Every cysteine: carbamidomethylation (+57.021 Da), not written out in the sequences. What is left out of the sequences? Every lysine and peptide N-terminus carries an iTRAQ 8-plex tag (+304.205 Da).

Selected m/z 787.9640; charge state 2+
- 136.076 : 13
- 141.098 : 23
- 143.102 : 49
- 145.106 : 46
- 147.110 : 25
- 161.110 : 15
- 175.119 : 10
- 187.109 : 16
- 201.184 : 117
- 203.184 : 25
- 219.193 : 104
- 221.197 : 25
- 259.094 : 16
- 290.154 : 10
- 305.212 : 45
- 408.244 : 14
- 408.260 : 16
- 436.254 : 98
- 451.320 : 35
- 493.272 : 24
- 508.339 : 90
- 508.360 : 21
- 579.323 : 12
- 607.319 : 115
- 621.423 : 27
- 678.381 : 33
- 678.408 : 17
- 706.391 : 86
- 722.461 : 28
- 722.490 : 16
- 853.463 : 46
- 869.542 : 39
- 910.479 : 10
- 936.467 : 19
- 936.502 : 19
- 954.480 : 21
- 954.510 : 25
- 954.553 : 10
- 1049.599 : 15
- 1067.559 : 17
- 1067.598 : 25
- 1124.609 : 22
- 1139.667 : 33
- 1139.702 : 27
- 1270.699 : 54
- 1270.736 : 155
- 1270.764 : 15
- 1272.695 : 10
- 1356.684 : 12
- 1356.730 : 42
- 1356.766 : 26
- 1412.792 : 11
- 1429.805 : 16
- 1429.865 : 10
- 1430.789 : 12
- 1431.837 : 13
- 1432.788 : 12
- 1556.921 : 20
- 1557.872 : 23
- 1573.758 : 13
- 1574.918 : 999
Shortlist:
* MGNVFTIGK 99%
Calculated monoisotopic mass: 1573.9112 Da; Backbone bonds with an ion: 8 of 8; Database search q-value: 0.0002; Measured neutral mass: 1573.913 Da
Peaks accounted for: 451.320: y1 +K, 508.339: y2 +G, 621.423: y3 +I, 722.461: y4 +T, 869.542: y5 +F, 1139.667: y8 +GNV, 436.254: b1 +M, 493.272: b2 +G, 607.319: b3 +N, 706.391: b4 +V, 853.463: b5 +F, 954.510: b6 +T, 1067.598: b7 +I, 1124.609: b8 +G, 936.502: b6-H2O, 408.260: a1, 579.323: a3, 1574.918: parent, 305.212: whole tag

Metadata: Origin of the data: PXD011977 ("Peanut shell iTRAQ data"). The material is from Arachis hypogaea. Experimental condition: run type: fraction series; material: shell; extract: high-pH reversed-phase peptide fraction; itraq channels: mixed treatment conditions. The protein sample was treated with trypsin for digestion. Spectrometer: TripleTOF 5600.